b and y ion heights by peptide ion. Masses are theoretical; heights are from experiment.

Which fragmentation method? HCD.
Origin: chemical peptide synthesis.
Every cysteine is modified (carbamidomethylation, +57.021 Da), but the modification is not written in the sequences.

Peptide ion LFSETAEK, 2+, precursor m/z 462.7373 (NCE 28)
147.113/0.030 <y1>
261.160/0.120 <b2>
276.155/0.050 <y2>
347.193/0.050 <y3>
348.192/0.010 <b3>
406.195/0.020 <y7^2>
448.240/0.100 <y4>
577.283/0.050 <y5>
578.282/0.010 <b5>
664.315/1.000 <y6>
811.383/0.380 <y7>

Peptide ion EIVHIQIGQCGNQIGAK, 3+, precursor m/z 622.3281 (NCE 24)
147.113/0.090 <y1>
218.150/0.060 <y2>
243.134/0.040 <b2>
275.171/0.370 <y3>
360.706/0.080 <b6^2>
388.255/0.120 <y4>
417.248/0.050 <b7^2>
424.208/0.350 <y8^2>
445.758/0.070 <b8^2>
488.237/0.140 <y9^2>
509.788/0.110 <b9^2>
516.314/0.070 <y5>
516.748/0.170 <y10^2>
573.290/0.150 <y11^2>
589.803/0.100 <b10^2>
592.345/0.100 <b5>
630.357/0.140 <y6>
637.320/0.010 <y12^2>
687.378/0.820 <y7>
720.404/0.450 <b6>
739.364/0.150 <b13^2>
762.391/0.030 <y14^2>
795.906/0.060 <b14^2>
811.925/0.140 <y15^2>
833.488/0.350 <b7>
847.409/1.000 <y8>
859.936/0.010 <b16^2>
868.467/0.010 <y16^2>
890.509/0.250 <b8>
975.468/0.170 <y9>
1018.568/0.200 <b9>
1032.489/0.200 <y10>
1145.573/0.030 <y11>
1178.599/0.010 <b10>

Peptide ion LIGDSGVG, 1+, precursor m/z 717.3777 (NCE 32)
175.108/0.184 <y2>
227.175/1.000 <b2>
284.197/0.245 <b3>
319.161/0.163 <y4>
399.224/0.592 <b4>
486.256/0.347 <b5>
491.210/0.347 <y6>
543.277/0.428 <b6>
604.294/0.224 <y7>
642.346/0.428 <b7>

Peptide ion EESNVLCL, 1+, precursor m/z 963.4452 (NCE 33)
259.092/0.060 <b2>
292.133/0.390 <y2>
346.124/0.300 <b3>
405.217/0.120 <y3>
460.167/0.710 <b4>
504.285/0.020 <y4>
559.236/1.000 <b5>
672.320/0.150 <b6>
832.351/0.030 <b7>

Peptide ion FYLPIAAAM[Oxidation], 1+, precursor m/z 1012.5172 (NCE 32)
166.053/0.430 <y1>
237.090/0.590 <y2>
308.127/0.270 <y3>
311.139/0.840 <b2>
379.165/0.440 <y4>
521.276/0.340 <b4>
589.301/1.000 <y6>
634.360/0.060 <b5>
702.385/0.100 <y7>
705.397/0.090 <b6>
776.434/0.040 <b7>
847.471/0.010 <b8>

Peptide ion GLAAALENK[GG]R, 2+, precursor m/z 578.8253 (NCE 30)
171.113/0.400 <b2>
175.119/0.060 <y1>
242.150/0.680 <b3>
313.187/0.290 <b4>
384.224/0.230 <b5>
387.217/0.100 <y5^2>
417.257/0.060 <y2>
422.735/0.140 <y6^2>
458.254/0.180 <y7^2>
493.773/0.190 <y8^2>
497.308/0.050 <b6>
531.300/0.310 <y3>
550.315/0.030 <y9^2>
660.342/0.850 <y4>
773.426/1.000 <y5>
844.464/1.000 <y6>
915.501/0.570 <y7>
982.532/0.010 <b9>
986.538/0.330 <y8>

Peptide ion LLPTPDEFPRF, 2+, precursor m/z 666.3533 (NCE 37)
166.086/0.140 <y1>
227.175/0.060 <b2>
322.187/0.020 <y2>
419.240/0.160 <y3>
454.219/0.370 <y7^2>
504.743/0.040 <y8^2>
566.309/0.220 <y4>
695.351/0.480 <y5>
810.378/0.370 <y6>
907.431/1.000 <y7>
1008.479/0.130 <y8>
1105.531/0.380 <y9>

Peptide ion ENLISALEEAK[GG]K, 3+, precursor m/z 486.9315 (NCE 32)
147.113/0.120 <y1>
244.093/0.320 <b2>
357.177/0.250 <b3>
389.251/0.300 <y2>
416.232/0.160 <y6^2>
451.751/0.040 <y7^2>
460.288/0.490 <y3>
470.261/0.070 <b4>
495.267/0.060 <y8^2>
551.809/0.050 <y9^2>
557.293/0.050 <b5>
589.330/0.800 <y4>
628.330/0.140 <b6>
718.373/1.000 <y5>
741.414/0.030 <b7>
831.457/0.360 <y6>
902.494/0.150 <y7>
989.526/0.310 <y8>
999.499/0.020 <b9>
1102.610/0.010 <y9>